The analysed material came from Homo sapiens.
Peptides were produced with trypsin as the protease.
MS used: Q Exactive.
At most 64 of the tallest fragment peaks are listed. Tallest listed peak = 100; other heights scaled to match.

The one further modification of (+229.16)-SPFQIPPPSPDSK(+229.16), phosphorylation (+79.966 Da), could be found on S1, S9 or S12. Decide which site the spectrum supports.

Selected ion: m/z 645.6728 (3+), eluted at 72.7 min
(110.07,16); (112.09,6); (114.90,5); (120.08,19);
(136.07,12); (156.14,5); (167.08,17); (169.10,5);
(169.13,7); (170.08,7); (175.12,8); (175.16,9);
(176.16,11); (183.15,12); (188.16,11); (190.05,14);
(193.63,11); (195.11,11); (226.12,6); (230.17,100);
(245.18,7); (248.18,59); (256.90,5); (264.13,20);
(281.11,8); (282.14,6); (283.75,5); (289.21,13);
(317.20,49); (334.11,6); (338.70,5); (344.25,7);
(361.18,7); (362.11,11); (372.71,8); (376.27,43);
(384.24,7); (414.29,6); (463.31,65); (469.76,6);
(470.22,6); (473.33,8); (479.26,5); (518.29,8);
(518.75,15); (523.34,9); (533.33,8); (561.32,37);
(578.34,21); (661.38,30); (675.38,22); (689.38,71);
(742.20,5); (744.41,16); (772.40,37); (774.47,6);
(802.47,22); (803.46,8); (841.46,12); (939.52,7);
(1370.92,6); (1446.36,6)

The ion evidence from y(2) at 463.31, y(3) at 578.34 and y(4) at 675.38 matches a modified S9 and not a modification on S12. Putting the modification on S9 matches b(1) at 317.20, b(3) at 561.32 and b(4) at 689.38; putting it on S1 does not. Site assignment: S9 ((+229.16)-SPFQIPPPS(+79.97)PDSK(+229.16)).

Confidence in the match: almost certain
Matched peaks: imm(F) at 120.08, internal-PP at 195.11, intact tag at 230.17, a(1) at 289.21, b(1) at 317.20, internal-PPS(+79.97) at 362.11, y(5)-H3PO4++ at 372.71, y(1) at 376.27, y(2) at 463.31, y(7)-H3PO4++ at 469.76, y(6)++ at 470.22, y(8)-H3PO4++ at 518.29, y(7)++ at 518.75, a(3) at 533.33, b(3) at 561.32, y(3) at 578.34, a(4) at 661.38, y(4) at 675.38, b(4) at 689.38, y(5)-H3PO4 at 744.41, a(5) at 774.47, b(5) at 802.47, y(6)-H3PO4 at 841.46